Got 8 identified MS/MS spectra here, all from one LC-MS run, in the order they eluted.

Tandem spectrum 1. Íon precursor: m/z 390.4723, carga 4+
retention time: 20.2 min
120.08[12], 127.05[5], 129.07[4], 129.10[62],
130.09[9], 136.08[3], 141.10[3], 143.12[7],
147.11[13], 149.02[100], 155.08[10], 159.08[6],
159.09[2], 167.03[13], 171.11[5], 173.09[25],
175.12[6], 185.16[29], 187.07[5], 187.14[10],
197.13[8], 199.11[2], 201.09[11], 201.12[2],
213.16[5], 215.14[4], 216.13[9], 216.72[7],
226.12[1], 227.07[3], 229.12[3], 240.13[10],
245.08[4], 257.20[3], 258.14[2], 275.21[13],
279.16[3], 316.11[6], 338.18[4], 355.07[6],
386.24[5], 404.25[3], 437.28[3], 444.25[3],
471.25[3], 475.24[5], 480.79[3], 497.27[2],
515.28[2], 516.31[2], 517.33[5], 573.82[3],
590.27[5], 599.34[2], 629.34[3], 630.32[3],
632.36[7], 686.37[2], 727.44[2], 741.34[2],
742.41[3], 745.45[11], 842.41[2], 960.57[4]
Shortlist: {"LVAEDASKLDLEKK": 0.99}
Theoretical neutral mass: 1557.8614 Da | Explained intensity: 38% | Backbone bonds with an ion: 11 of 13 | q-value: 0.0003
Annotation: y1-H2O 129.10, y1-NH3 130.09, y1 147.11, a2 185.16, b2 213.16, y2-H2O 257.20, y2 275.21, AED internal 316.11, y3-H2O 386.24, y3 404.25, y7++ 437.28, SKLD internal 444.25, y8++ 480.79, y9++ 516.31, y4 517.33, y10++ 573.82, y11-H2O++ 629.34, y5 632.36, y6-H2O 727.44, y6 745.45, y8 960.57

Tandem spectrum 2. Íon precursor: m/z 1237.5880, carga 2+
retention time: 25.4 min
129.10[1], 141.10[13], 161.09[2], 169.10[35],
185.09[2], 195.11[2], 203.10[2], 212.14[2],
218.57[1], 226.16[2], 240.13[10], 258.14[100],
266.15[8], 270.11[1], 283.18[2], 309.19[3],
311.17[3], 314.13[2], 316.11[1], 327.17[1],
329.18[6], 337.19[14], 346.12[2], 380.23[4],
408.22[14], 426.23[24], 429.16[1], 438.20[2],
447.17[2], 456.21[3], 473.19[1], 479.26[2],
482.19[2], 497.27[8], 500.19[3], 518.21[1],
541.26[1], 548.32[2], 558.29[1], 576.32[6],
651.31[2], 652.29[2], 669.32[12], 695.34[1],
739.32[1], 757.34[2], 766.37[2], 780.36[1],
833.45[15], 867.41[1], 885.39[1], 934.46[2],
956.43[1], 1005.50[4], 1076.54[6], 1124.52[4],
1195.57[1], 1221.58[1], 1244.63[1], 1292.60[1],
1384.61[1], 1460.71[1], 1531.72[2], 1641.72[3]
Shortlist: {"TTEDAPAASEPKADEQPPAAAPAPAA": 0.90}
Theoretical neutral mass: 2473.1609 Da | Explained intensity: 83% | Backbone bonds with an ion: 11 of 25 | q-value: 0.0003
Annotation: AP-CO internal 141.10, y2 161.09, AP internal 169.10, b2-H2O 185.09, PP internal 195.11, b2 203.10, PK internal 226.16, y3-H2O 240.13, y3 258.14, PPA internal 266.15, y4-H2O 311.17, b3-H2O 314.13, EDA internal 316.11, PAAS internal 327.17, y4 329.18, PPAA internal 337.19, TED internal 346.12, PPAAA internal 408.22, y5 426.23, b4-H2O 429.16, b4 447.17, PAASE internal 456.21, PAAAPA internal 479.26, y6 497.27, b5-H2O 500.19, b5 518.21, PKADE internal 541.26, PKADEQ internal 669.32, b8-H2O 739.32, b8 757.34, y10 833.45, y22-H2O++ 1005.50, b14 1384.61, b16 1641.72

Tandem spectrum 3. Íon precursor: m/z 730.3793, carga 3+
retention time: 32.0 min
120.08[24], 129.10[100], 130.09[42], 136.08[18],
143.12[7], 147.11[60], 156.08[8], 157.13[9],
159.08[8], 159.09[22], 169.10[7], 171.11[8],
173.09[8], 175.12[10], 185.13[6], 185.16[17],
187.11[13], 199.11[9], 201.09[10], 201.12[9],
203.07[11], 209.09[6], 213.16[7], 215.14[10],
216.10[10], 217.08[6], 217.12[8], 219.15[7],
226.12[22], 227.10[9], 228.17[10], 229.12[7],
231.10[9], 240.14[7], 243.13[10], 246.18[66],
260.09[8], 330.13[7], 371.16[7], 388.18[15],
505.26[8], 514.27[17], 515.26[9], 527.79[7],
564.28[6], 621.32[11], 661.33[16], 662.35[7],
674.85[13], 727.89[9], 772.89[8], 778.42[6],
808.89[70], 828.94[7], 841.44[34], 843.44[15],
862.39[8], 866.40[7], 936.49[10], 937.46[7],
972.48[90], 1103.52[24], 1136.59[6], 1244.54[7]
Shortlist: {"VLDIREDGRVVAMTESGDVK": 0.90}
Theoretical neutral mass: 2188.1158 Da | Explained intensity: 50% | Backbone bonds with an ion: 10 of 19 | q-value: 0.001
Annotation: y1-H2O 129.10, y1-NH3 130.09, y1 147.11, a2 185.16, b2 213.16, y2-H2O 228.17, y2 246.18, SGD internal 260.09, y5 505.26, DIRE internal 514.27, b9++ 527.79, y17+++ 621.32, y13++ 674.85, b13++ 727.89, b14++ 778.42, b7 841.44, y8 866.40, b18++ 972.48, b10-NH3 1136.59

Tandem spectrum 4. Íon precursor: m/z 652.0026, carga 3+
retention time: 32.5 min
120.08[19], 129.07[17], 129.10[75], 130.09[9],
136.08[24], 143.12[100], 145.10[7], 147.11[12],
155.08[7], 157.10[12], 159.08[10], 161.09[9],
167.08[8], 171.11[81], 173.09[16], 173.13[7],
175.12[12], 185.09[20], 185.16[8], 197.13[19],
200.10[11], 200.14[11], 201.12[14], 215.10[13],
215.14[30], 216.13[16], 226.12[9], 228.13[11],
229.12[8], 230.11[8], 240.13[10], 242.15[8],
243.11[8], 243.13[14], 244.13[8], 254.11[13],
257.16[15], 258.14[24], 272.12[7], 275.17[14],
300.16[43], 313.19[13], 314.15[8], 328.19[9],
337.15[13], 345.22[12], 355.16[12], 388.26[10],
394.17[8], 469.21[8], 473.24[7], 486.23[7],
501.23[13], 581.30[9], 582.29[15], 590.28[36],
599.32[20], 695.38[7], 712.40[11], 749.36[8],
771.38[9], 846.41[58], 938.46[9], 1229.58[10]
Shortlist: {"GLEIPSKSGFGNDTYIQK": 0.90}
Theoretical neutral mass: 1952.9844 Da | Explained intensity: 43% | Backbone bonds with an ion: 8 of 17 | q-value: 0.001
Annotation: imm. F 120.08, y1-H2O 129.10, y1-NH3 130.09, imm. Y 136.08, a2 143.12, y1 147.11, b2 171.11, y2-H2O 257.16, y2-NH3 258.14, y2 275.17, b3 300.16, PSK internal 313.19, y3 388.26, y14++ 771.38, y8 938.46, y11 1229.58

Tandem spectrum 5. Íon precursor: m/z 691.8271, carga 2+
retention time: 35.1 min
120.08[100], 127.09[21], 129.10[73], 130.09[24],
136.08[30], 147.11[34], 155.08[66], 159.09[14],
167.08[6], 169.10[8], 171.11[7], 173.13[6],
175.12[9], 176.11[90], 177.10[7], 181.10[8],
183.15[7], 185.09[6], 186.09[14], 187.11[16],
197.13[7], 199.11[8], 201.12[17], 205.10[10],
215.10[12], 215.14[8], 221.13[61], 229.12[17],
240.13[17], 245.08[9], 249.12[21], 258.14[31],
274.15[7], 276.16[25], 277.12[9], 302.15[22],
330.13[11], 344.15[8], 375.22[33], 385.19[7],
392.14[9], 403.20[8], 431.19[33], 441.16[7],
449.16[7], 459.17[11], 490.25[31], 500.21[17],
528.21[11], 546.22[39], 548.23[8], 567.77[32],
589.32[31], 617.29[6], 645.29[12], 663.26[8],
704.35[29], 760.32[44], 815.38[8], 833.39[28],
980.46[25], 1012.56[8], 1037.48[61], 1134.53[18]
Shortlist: {"FTPGFEDVDVEK": 0.99}
Theoretical neutral mass: 1381.6402 Da | Explained intensity: 75% | Backbone bonds with an ion: 10 of 11 | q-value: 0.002
Annotation: imm. F 120.08, PG-CO internal 127.09, y1-H2O 129.10, y1-NH3 130.09, y1 147.11, PG internal 155.08, TP-CO internal 171.11, GF-CO internal 177.10, TP-H2O internal 181.10, DV-CO internal 187.11, TP internal 199.11, VE-CO internal 201.12, GF internal 205.10, DV internal 215.10, a2 221.13, VE internal 229.12, ED internal 245.08, b2 249.12, y2-H2O 258.14, y2 276.16, FE internal 277.12, PGF internal 302.15, DVD internal 330.13, EDV internal 344.15, y3 375.22, b4-H2O 385.19, FED internal 392.14, b4 403.20, PGFE internal 431.19, EDVD internal 459.17, y4 490.25, PGFED internal 546.22, y10++ 567.77, y5 589.32, PGFEDV internal 645.29, y6 704.35, y7-H2O 815.38, y7 833.39, y8 980.46, y9 1037.48, y10 1134.53

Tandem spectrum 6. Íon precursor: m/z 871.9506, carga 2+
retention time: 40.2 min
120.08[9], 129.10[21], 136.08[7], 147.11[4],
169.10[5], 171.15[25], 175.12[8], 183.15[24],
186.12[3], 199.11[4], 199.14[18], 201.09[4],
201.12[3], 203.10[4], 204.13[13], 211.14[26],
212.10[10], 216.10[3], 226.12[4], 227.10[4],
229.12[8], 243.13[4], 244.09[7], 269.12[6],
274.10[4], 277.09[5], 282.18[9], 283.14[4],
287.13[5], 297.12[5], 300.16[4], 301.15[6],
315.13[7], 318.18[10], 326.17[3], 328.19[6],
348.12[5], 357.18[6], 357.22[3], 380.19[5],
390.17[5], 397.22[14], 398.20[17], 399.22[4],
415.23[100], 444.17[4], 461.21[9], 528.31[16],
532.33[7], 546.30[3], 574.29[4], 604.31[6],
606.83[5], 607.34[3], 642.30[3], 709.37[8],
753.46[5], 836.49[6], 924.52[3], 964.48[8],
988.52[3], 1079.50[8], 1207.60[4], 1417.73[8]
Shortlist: {"VVEANELAM[+15.9949]EIIPNGK": 0.99}
Theoretical neutral mass: 1741.8920 Da | Explained intensity: 61% | Backbone bonds with an ion: 8 of 15 | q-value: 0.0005
Annotation: y1-H2O 129.10, y1 147.11, a2 171.15, y2-H2O 186.12, b2 199.14, EA internal 201.09, VE-CO internal 201.12, y2 204.13, PN internal 212.10, NE-CO internal 216.10, VE internal 229.12, EL internal 243.13, NE internal 244.09, PNG internal 269.12, M[+15.9949]E internal 277.09, EAN-H2O internal 297.12, VEA internal 300.16, y3-NH3 301.15, EAN internal 315.13, y3 318.18, AM[+15.9949]E internal 348.12, NEL internal 357.18, M[+15.9949]EI internal 390.17, y4-H2O 397.22, y4-NH3 398.20, y4 415.23, ELAM[+15.9949] internal 461.21, y5 528.31, b6 642.30, y9-CH4SO 924.52, y9 988.52
Likely also present: IPIPLKDSETDMLLR (2+, m/z 870.98): y1 175.12, b2 211.14, y4 532.33, y8 964.48, y9 1079.50, y10 1207.60, y12 1417.73

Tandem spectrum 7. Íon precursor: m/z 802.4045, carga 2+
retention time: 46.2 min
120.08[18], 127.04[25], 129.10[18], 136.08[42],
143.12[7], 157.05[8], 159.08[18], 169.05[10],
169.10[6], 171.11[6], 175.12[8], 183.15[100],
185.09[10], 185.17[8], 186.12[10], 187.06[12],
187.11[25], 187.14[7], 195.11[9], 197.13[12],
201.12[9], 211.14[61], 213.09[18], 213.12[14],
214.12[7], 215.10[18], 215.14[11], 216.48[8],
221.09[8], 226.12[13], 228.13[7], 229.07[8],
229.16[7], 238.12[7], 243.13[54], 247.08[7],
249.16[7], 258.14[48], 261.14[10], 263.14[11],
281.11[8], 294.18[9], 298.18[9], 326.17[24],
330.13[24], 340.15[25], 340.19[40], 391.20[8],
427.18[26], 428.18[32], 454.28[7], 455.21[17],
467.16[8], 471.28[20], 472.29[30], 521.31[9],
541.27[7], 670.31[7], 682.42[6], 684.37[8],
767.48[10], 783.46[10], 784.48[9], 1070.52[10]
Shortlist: {"TGVIYGDDVYNLFK": 0.90}
Theoretical neutral mass: 1602.7930 Da | Explained intensity: 17% | Backbone bonds with an ion: 6 of 13 | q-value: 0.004
Annotation: imm. F 120.08, y1-H2O 129.10, imm. Y 136.08, b2 159.08, b3 258.14, y2 294.18, y4 521.31, y5 684.37, y9 1070.52

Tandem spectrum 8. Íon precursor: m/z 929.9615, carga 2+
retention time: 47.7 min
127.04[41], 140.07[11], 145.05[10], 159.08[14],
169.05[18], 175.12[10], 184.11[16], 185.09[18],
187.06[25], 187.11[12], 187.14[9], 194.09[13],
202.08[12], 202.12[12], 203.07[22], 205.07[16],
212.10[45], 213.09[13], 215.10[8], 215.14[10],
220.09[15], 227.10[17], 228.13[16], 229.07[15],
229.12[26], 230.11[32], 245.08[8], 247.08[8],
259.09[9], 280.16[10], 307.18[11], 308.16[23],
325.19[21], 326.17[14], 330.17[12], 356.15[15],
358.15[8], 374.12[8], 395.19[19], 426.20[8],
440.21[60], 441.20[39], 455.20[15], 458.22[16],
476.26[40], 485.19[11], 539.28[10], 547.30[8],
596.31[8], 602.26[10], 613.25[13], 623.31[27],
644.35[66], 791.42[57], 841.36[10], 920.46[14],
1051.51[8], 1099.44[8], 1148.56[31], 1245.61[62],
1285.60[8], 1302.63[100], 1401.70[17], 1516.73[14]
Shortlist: {"QTIDVGPPMEFPAPFGR": 0.99}
Theoretical neutral mass: 1857.9084 Da | Explained intensity: 65% | Backbone bonds with an ion: 13 of 16 | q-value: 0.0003
Annotation: y1 175.12, DV-CO internal 187.11, TI-CO internal 187.14, a2 202.12, b2-H2O 212.10, b2-NH3 213.09, DV internal 215.10, TI internal 215.14, ID internal 229.12, b2 230.11, b3-H2O 325.19, b3-NH3 326.17, TID internal 330.17, b4-H2O 440.21, b4-NH3 441.20, PPME internal 455.20, b4 458.22, y4 476.26, b5-H2O 539.28, y5 547.30, b6-H2O 596.31, PPMEF internal 602.26, y11++ 623.31, y6 644.35, y7 791.42, y8 920.46, y9 1051.51, y10 1148.56, y11 1245.61, y12-NH3 1285.60, y12 1302.63, y13 1401.70, y14 1516.73

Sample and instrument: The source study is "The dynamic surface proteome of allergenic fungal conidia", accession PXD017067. Sample details: organism: Alternaria alternata; material: resting conidia. enzyme=trypsin. Run on Q Exactive.